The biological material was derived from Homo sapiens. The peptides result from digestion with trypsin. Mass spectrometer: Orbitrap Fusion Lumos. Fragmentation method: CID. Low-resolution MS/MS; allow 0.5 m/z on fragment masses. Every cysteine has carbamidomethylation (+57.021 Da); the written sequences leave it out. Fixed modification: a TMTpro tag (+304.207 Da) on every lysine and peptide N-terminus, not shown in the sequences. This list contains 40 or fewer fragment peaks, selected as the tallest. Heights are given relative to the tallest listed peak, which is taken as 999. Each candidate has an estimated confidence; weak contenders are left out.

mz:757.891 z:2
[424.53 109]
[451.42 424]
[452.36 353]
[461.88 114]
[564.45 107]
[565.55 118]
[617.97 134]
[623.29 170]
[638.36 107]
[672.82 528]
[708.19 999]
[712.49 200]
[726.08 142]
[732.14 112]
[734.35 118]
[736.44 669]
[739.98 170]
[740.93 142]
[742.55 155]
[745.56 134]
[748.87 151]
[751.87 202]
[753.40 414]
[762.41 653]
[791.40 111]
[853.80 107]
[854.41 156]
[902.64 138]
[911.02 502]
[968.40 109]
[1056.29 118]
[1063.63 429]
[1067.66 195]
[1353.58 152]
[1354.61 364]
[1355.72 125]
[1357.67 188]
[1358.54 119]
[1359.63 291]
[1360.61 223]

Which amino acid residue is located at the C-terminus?
That is arginine (R).

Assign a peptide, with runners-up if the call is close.
- FWDASGVCLR, 99%

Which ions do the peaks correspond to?
| m/z | ion |
|---|---|
| 762.41 | y7 |
| 1063.63 | y9 |
| 638.36 | b2 |
| 753.40 | b3 |
| 968.40 | b6 |
| 1067.66 | b7 |
| 748.87 | precursor-H2O 2+ |

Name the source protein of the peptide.
LLGL scribble cell polarity complex component 2 (LLGL2, Q6P1M3), residues 449 to 458.